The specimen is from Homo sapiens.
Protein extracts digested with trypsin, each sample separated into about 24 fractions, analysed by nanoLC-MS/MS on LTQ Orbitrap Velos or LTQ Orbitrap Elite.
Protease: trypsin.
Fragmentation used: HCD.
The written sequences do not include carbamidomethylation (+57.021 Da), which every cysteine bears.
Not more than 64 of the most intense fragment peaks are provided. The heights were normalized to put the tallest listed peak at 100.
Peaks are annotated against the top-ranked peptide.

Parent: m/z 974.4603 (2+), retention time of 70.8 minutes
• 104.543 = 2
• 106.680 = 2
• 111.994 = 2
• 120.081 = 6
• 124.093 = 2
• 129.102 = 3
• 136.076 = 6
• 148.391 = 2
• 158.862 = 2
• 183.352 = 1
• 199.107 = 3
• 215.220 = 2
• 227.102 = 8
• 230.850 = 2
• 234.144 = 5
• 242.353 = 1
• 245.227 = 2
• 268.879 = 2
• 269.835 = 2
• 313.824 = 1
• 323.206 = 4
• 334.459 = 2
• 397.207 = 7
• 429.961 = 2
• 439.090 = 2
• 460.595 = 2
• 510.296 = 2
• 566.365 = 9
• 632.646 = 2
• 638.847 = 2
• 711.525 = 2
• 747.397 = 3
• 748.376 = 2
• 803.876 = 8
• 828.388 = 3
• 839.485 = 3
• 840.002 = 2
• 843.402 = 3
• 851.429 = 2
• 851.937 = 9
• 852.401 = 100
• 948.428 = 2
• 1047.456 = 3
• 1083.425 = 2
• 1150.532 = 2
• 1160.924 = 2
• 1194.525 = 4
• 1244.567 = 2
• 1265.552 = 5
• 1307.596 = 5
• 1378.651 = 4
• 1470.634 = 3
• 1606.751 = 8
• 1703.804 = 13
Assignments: imm F (120.081), y1-18 (129.102), imm Y (136.076), int(TP) (199.107), b2-18 (227.102), y2 (234.144), y3 (397.207), y4 (510.296), y14^2 (803.876), y15-18^2 (843.402), y15^2 (852.401), y10 (1150.532), y11 (1265.552), y12 (1378.651), y14 (1606.751), y15 (1703.804)
Likeliest peptide: [Acetyl]-TTPPMLDSDGSFFLYSK, confident
PTMs: acetylation on the N-terminus
Theoretical neutral mass: 1946.8972 Da
Share of listed intensity explained: 65%
Cleavages seen: 8 of 16
Observed mass: 1946.906 Da